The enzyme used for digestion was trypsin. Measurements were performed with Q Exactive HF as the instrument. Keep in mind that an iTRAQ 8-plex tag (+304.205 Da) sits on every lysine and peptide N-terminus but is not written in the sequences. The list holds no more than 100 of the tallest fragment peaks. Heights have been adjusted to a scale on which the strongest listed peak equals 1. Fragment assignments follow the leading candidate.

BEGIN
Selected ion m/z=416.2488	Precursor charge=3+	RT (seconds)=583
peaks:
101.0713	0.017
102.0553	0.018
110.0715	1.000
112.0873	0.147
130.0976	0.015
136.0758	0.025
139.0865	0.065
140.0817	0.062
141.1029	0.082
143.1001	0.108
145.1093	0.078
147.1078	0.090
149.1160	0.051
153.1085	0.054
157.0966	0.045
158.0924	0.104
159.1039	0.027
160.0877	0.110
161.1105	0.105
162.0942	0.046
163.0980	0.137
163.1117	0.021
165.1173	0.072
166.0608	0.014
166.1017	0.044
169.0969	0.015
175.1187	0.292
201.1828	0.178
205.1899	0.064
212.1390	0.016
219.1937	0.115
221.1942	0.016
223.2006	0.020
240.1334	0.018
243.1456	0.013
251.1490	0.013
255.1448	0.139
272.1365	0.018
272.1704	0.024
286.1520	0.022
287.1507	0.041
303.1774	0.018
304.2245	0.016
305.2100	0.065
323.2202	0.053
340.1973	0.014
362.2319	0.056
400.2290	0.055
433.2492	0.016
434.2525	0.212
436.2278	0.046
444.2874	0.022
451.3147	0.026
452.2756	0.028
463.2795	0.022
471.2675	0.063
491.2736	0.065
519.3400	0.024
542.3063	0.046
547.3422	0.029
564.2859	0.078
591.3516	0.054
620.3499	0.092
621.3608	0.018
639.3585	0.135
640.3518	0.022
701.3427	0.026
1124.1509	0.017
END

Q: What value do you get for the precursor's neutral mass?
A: Mass (neutral) 1245.725 Da, computed as (m/z − 1.00728) × 3.

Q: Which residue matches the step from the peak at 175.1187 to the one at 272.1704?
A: Spacing 97.0517 -> proline (P), residue mass 97.0528.

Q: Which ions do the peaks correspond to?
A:
* 175.1187 = y1+ +R
* 272.1704 = y2+ +P
* 400.2290 = y4+ +GA
* 471.2675 = y5+ +A
* 542.3063 = y6+ +A
* 639.3585 = y7+ +P
* 452.2756 = b1+ +F
* 158.0924 = y1-NH3+
* 255.1448 = y2-NH3+
* 591.3516 = b2-NH3+
* 112.0873 = imm R-NH3
* 305.2100 = tag ion

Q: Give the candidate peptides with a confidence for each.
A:
* FRPAAGAPR: 0.99

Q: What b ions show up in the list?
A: b1.

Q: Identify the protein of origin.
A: 40S ribosomal protein S26 (A0A3Q1GPX3), residues 101 to 109.

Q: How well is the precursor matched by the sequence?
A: Theory gives m/z 416.2489; the error is then -0.3 ppm.